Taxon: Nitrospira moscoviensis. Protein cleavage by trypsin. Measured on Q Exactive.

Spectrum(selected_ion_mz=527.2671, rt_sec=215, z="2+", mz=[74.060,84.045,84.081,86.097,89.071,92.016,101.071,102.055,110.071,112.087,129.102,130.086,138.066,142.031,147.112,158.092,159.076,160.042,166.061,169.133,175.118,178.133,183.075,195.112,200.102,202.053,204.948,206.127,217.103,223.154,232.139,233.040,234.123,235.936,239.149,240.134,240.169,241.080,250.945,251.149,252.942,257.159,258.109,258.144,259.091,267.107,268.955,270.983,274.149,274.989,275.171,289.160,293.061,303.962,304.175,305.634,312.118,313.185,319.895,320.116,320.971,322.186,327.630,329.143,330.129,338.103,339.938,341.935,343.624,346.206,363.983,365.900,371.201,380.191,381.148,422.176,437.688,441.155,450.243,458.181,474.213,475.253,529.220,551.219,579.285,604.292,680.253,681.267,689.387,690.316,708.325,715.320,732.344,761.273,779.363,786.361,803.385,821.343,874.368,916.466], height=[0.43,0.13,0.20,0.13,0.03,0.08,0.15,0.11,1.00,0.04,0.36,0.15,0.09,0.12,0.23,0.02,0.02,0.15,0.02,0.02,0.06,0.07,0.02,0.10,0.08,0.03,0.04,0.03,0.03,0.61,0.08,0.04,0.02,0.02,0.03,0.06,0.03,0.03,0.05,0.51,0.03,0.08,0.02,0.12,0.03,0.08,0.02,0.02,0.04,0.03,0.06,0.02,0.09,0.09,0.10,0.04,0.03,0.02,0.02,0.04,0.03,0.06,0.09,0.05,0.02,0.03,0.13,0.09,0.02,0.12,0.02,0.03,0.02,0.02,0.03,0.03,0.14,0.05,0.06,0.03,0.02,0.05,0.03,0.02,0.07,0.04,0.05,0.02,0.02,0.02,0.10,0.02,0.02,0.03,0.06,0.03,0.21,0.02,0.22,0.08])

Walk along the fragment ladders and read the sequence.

Precursor m/z 527.2671 at 2+ works out to 1052.520 Da neutral mass.

The y ions, taken from the C-terminus, build up from water plus a proton (19.018):
y1 147.112: +128.094 = K
y2 275.171: +128.059 = Q
y3 346.206: +71.035 = A
y4 475.253: +129.047 = E
y5 604.292: +129.039 = E
y6 732.344: +128.052 = Q
y7 803.385: +71.041 = A
y8 916.466: +113.081 = L/I
MH+ exceeds the last y ion by 137.06, corresponding to H

b series, read from the N-terminus, starting from a proton (1.007):
b2 251.149: +250.142 = maybe H + L/I; order not shown
b3 322.186: +71.037 = A
b4 450.243: +128.057 = Q
b5 579.285: +129.042 = E
b6 708.325: +129.040 = E
b7 779.363: +71.038 = A
Last b -> MH+ - H2O (whole peptide): 256.15 = maybe K + Q; order not shown

Sequence matched: HLAQEEAQK (theoretical mass 1052.525 Da). The masses do not tell L from I, so that choice is not read from the ladders.

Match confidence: very strong
Explained peaks: 84.045 (imm(E-H2O)); 84.081 (imm(K-NH3)); 86.097 (imm(L/I)); 101.071 (imm(Q)); 102.055 (imm(E)); 110.071 (imm(H)); 129.102 (y1-H2O); 130.086 (y1-NH3); 147.112 (y1); 200.102 (internal-AQ); 223.154 (a2); 241.080 (internal-EE-H2O); 251.149 (b2); 257.159 (y2-H2O); 258.109 (internal-QE); 258.144 (y2-NH3); 259.091 (internal-EE); 275.171 (y2); 304.175 (b3-H2O); 312.118 (internal-EEA-H2O); 313.185 (internal-LAQ); 322.186 (b3); 329.143 (internal-AQE); 330.129 (internal-EEA); 346.206 (y3); 450.243 (b4); 475.253 (y4); 579.285 (b5); 604.292 (y5); 690.316 (b6-H2O); 708.325 (b6); 715.320 (y6-NH3); 732.344 (y6); 779.363 (b7); 786.361 (y7-NH3); 803.385 (y7); 916.466 (y8)